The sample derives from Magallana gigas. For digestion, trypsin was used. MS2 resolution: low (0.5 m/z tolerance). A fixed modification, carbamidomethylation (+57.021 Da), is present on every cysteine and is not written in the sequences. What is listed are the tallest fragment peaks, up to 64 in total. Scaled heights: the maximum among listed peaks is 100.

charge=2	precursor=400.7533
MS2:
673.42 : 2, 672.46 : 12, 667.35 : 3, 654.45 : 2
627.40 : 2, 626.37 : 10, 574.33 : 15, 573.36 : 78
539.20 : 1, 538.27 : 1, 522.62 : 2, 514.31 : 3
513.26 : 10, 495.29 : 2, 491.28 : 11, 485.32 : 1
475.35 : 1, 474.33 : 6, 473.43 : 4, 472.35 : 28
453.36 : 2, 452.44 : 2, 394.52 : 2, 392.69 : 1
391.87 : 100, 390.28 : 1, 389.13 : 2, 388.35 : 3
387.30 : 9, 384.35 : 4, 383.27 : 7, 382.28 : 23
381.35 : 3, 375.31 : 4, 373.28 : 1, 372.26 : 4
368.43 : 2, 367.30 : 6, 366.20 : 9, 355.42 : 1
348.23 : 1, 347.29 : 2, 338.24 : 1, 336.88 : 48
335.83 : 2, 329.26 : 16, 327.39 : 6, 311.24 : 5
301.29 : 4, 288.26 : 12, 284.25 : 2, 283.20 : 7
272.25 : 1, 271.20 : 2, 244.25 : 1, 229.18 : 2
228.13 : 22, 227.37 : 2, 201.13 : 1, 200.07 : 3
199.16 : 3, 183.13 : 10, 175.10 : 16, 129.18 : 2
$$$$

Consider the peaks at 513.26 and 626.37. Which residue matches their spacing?
The peaks are 113.11 apart, matching leucine or isoleucine (L/I) with residue mass 113.08.

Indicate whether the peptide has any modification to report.
None to report.

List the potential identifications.
GAVTALLR (prob. 0.99)

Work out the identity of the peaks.
175.10 y1, 288.26 y2, 472.35 y4, 573.36 y5, 672.46 y6, 336.88 y6++, 129.18 b2, 228.13 b3, 329.26 b4, 513.26 b6, 626.37 b7, 654.45 y6-H2O, 311.24 b4-H2O, 382.28 b5-H2O, 495.29 b6-H2O, 391.87 prec-H2O++, 473.43 y4 isotope, 514.31 b6 isotope, 574.33 y5 isotope, 627.40 b7 isotope, 673.42 y6 isotope